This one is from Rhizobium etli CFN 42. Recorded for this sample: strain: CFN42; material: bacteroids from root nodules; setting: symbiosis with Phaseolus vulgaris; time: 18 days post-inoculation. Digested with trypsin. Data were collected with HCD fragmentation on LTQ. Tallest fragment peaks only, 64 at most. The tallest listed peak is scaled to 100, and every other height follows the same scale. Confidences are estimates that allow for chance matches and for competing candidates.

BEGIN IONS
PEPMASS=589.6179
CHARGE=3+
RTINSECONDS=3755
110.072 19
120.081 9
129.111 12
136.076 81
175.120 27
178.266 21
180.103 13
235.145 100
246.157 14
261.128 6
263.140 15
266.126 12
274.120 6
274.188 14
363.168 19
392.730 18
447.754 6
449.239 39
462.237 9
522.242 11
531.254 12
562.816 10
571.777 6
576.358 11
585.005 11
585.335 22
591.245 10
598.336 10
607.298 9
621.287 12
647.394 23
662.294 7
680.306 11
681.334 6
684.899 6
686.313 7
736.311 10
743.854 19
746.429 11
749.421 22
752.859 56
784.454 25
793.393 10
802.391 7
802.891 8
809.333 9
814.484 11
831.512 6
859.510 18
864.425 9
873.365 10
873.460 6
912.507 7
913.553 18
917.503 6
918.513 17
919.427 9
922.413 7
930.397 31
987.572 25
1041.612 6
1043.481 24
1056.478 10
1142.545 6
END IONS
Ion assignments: 175.120 = y1, 449.239 = y3, 621.287 = y5, 736.311 = y6, 873.365 = y7, 930.397 = y8, 1043.481 = y9, 522.242 = y9^2, 1142.545 = y10, 571.777 = y10^2, 607.298 = y11^2, 752.859 = y14^2, 802.391 = y15^2, 263.140 = b2, 274.120 = y4-17^2, 743.854 = y14-18^2, 793.393 = y15-18^2, 235.145 = a2, 363.168 = GSFA internal, 110.072 = immonium H, 120.081 = immonium F, 136.076 = immonium Y, 802.891 = y15^2 isotope
Ranking:
  YVGSFAVLGHDGDHHR 0.99
PTMs: none
Molecular formula: C78H111N25O23
Precursor error: +1.9 ppm
Intensity explained: 52%
Cleavages seen: 11 of 15
Source protein: Monophenol monooxygenase protein (RHE_PD00076, Q8KIL0)
Location: 538-553
Taxon: Rhizobium etli
Precursor neutral mass: 1765.832 Da
Residues whose order the peaks leave open: G3-F5, G12-D13